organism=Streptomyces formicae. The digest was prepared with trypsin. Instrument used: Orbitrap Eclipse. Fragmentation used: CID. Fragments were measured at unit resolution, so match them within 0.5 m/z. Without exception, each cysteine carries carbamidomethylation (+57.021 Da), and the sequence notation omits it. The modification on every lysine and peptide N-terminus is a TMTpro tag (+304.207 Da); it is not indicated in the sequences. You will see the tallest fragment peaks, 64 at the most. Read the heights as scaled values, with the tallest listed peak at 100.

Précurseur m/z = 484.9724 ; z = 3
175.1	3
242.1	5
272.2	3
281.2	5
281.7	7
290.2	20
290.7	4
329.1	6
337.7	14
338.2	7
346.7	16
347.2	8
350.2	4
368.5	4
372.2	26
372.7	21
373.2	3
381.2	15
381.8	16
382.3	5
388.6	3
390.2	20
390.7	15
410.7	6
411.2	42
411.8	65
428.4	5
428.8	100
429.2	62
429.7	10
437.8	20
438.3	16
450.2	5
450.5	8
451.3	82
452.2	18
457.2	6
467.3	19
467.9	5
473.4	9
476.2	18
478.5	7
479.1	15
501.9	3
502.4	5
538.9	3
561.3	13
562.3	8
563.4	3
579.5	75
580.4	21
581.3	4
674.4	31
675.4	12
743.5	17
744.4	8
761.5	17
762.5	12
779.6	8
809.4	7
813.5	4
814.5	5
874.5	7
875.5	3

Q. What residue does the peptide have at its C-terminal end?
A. Lysine, K.

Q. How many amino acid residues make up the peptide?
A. 8 amino acid residues.

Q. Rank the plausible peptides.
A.
#1 GQAISLQK (99%)

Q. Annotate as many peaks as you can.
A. [(290.2, "y2 2+"), (337.7, "b4 2+"), (346.7, "y3 2+"), (381.2, "b5 2+ or y4-H2O 2+"), (390.2, "y4 2+"), (428.8, "b6-H2O 2+"), (437.8, "b6 2+ or y5-H2O 2+"), (451.3, "y1"), (452.2, "y1 iso1"), (473.4, "b2-NH3 or y6-H2O 2+"), (479.1, "precursor-H2O 3+"), (501.9, "b7 2+"), (561.3, "b3"), (579.5, "y2"), (580.4, "y2 iso1"), (674.4, "b4"), (675.4, "b4 iso1"), (743.5, "b5-H2O"), (744.4, "b5-H2O iso1"), (761.5, "b5"), (779.6, "y4"), (874.5, "b6"), (875.5, "b6 iso1")]

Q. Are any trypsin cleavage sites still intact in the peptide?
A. None were missed.

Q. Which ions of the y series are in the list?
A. y1, y2, y3 and y4.